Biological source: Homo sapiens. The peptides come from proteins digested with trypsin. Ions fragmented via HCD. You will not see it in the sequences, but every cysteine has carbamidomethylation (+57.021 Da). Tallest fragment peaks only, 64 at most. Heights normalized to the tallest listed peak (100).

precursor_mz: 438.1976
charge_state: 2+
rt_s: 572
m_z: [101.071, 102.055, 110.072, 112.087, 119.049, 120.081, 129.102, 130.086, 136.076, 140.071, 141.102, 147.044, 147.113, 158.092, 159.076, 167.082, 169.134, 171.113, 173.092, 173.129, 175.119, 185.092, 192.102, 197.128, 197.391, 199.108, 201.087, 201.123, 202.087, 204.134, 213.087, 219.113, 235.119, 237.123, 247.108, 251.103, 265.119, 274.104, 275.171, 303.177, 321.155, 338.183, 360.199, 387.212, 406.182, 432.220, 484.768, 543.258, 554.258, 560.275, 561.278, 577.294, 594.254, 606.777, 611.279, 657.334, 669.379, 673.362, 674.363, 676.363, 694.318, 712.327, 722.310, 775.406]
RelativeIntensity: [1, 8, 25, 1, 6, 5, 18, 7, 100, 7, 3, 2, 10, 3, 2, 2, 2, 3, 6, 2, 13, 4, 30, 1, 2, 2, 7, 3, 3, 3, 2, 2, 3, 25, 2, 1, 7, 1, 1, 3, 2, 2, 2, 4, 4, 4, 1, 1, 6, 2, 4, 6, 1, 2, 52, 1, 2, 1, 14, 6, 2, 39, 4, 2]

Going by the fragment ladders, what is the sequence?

The neutral mass of the precursor (m/z 438.1976, 2+) is 874.381 Da.

Beginning at water plus a proton (19.018), read the y ions from the C-terminus:
y1 175.119: +156.101 = R
y2 338.183: +163.064 = Y
y4 554.258: +216.075 = tentatively D + T, or E + S, order unknown
y5 611.279: +57.021 = G
y6 712.327: +101.048 = T
MH+ - last y ion: 163.06 = Y

The steps fix YTG[gap 216.075]YR, where a mass stands for residues that they leave open.

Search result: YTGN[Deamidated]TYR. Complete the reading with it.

Gap 216.075 -> N[Deamidated]T (216.075)
Calculated mass 874.382 Da; observed 874.381 Da.

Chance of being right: 0.99
Peak assignments:
136.076  imm. Y
611.279  y5
712.327  y6
237.123  a2
175.119  y1
265.119  b2
554.258  y4
158.092  y1-NH3
247.108  b2-H2O
321.155  y2-NH3
694.318  y6-H2O
338.183  y2
159.076  internal-TG
112.087  imm. R-NH3
594.254  y5-NH3
274.104  internal-TGN[Deamidated]